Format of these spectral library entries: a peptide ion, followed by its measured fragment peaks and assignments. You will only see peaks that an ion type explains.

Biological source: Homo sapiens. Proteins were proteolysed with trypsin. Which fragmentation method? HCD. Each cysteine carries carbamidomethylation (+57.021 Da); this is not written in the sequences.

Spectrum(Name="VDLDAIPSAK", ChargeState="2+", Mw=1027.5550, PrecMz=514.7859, mzs=[129.102, 130.086, 147.113, 187.108, 200.140, 201.123, 215.102, 218.150, 238.120, 256.130, 287.172, 300.155, 305.183, 344.147, 384.226, 402.235, 413.241, 415.185, 586.358, 701.386, 814.466, 929.503], intensities=[60, 26, 32, 17, 7, 19, 17, 13, 6, 9, 4, 29, 9, 8, 12, 100, 7, 9, 10, 15, 9, 12], ann=["y1-H2O", "y1-NH3", "y1", "a2", "y2-H2O", "y2-NH3", "b2", "y2", "PSA-H2O internal", "PSA internal", "y3-H2O", "LDA internal", "y3", "DLD internal", "y4-H2O", "y4", "LDAI internal", "DLDA internal", "y6", "y7", "y8", "y9"])
Chance of being right: 0.99

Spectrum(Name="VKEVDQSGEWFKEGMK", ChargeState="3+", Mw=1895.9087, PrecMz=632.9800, mzs=[120.082, 129.104, 130.088, 147.114, 159.093, 187.073, 211.146, 216.100, 228.173, 244.095, 335.177, 339.206, 343.164, 357.217, 370.197, 446.210, 454.725, 456.285, 463.239, 464.222, 527.759, 556.270, 571.313, 592.317, 599.789, 599.961, 626.982, 627.312, 654.813, 655.307, 663.819, 699.380, 721.331, 770.867, 826.384, 826.881, 835.388, 899.437, 925.467, 972.464, 1054.510, 1111.531, 1198.562, 1441.650], intensities=[4, 100, 7, 12, 13, 2, 2, 7, 18, 7, 11, 4, 2, 11, 2, 5, 1, 2, 8, 10, 1, 5, 3, 15, 3, 27, 2, 4, 5, 14, 10, 1, 24, 22, 19, 22, 57, 11, 17, 9, 5, 13, 14, 4], ann=["imm(F)", "y1-H2O", "y1-NH3", "y1", "imm(W)", "GE internal", "b2-NH3", "QS internal", "b2", "DQ internal", "y3", "b3-H2O", "VDQ internal", "b3", "y6²⁺", "y4-H2O", "y7-NH3²⁺", "b4", "y7²⁺", "y4", "y8²⁺", "y9²⁺", "b5", "y5", "y10²⁺", "y15³⁺", "parent-H2O³⁺", "parent-NH3³⁺", "y11-H2O²⁺", "y11-NH3²⁺", "y11²⁺", "b6", "y12²⁺", "y13²⁺", "y14-H2O²⁺", "y14-NH3²⁺", "y14²⁺", "y15²⁺", "y7", "b9", "y8", "y9", "y10", "y12"])
Chance of being right: 0.99

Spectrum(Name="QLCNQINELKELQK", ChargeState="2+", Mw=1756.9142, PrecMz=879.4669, mzs=[101.071, 102.055, 129.102, 130.086, 133.043, 147.113, 214.155, 224.139, 225.123, 242.150, 257.161, 258.146, 275.172, 357.175, 371.229, 385.153, 388.253, 402.181, 403.139, 499.201, 499.285, 516.222, 517.300, 627.257, 645.392, 739.347, 758.478, 870.451, 982.438, 983.415, 1001.563, 1114.654, 1516.800], intensities=[26, 7, 100, 35, 43, 52, 52, 11, 12, 37, 24, 30, 11, 11, 11, 38, 24, 9, 24, 8, 9, 27, 26, 50, 14, 10, 26, 9, 10, 13, 47, 14, 8], ann=["a1", "imm(E)", "y1-H2O", "y1-NH3", "imm(C(cam))", "y1", "a2", "b2-H2O", "b2-NH3", "b2", "y2-H2O", "y2-NH3", "y2", "INE internal", "y3-NH3", "b3-NH3", "y3", "b3", "CNQ internal", "b4-NH3", "y4-H2O", "b4", "y4", "b5-NH3", "y5", "b6-H2O", "y6", "parent-H2O²⁺", "b8-H2O", "b8-NH3", "y8", "y9", "y12"])
Chance of being right: 0.99